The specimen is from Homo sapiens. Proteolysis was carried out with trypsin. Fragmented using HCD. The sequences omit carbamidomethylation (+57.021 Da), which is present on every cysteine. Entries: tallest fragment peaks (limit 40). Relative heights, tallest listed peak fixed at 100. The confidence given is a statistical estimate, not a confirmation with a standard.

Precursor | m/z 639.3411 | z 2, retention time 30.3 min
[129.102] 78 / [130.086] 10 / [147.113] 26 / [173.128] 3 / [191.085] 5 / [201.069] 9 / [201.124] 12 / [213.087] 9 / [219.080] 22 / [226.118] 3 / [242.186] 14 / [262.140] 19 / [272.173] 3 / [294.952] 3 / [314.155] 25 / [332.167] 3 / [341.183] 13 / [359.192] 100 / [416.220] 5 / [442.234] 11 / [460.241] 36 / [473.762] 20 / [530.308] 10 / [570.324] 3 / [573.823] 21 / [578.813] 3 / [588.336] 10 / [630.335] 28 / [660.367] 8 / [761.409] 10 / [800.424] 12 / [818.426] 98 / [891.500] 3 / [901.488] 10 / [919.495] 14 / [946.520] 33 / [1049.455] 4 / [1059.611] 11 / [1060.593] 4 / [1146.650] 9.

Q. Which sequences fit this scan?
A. MSLKGTTVTPDK
Conf.: confident, 99%
Also possible: n/a

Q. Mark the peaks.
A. 129.102 y1-H2O | 130.086 y1-NH3 | 147.113 y1 | 173.128 internal SL-CO | 191.085 a2 | 201.069 b2-H2O | 201.124 internal SL | 213.087 internal PD | 219.080 b2 | 242.186 internal LK | 262.140 y2 | 314.155 b3-H2O | 332.167 b3 | 341.183 y3-H2O | 359.192 y3 | 442.234 y4-H2O | 460.241 y4 | 473.762 y9 2+ | 530.308 y10 2+ | 573.823 y11 2+ | 630.335 p-H2O 2+ | 660.367 y6 | 761.409 y7 | 800.424 b8-H2O | 818.426 y8 | 891.500 a9 | 901.488 b9-H2O | 919.495 b9 | 946.520 y9 | 1059.611 y10 | 1146.650 y11

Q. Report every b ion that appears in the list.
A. b2, b3 and b9.

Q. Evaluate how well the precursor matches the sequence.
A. Calculation gives m/z 639.3421, hence an error of -1.6 ppm.